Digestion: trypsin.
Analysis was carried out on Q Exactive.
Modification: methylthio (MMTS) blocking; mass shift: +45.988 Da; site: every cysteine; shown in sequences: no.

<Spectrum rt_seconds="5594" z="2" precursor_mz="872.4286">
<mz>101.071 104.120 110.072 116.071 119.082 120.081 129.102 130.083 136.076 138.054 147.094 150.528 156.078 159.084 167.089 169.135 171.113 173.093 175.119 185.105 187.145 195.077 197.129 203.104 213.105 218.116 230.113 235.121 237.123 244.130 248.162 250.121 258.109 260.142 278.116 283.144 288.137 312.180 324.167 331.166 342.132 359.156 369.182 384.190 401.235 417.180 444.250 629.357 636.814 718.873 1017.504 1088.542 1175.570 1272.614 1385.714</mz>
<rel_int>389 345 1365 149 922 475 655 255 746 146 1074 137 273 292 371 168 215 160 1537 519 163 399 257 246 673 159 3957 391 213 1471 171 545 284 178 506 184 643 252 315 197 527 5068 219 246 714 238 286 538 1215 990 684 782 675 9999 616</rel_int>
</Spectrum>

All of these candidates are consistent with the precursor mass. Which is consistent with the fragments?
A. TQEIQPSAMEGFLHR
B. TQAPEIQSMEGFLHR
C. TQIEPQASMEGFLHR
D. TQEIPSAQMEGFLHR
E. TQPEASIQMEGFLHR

D
The b and y ion matches total 8 for A, 4 for B, 7 for C, 11 for D and 5 for E.

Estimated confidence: very high, 99%
Fragment matches:
- 175.12: y1
- 312.18: y2
- 629.36: y5
- 1017.50: y8
- 1088.54: y9
- 1175.57: y10
- 1272.61: y11
- 636.81: y11(2+)
- 1385.71: y12
- 230.11: b2
- 359.16: b3
- 342.13: b3-NH3
- 331.17: a3
- 258.11: internal-QE
- 384.19: internal-PSAQ
- 101.07: imm(Q)
- 110.07: imm(H)
- 120.08: imm(F)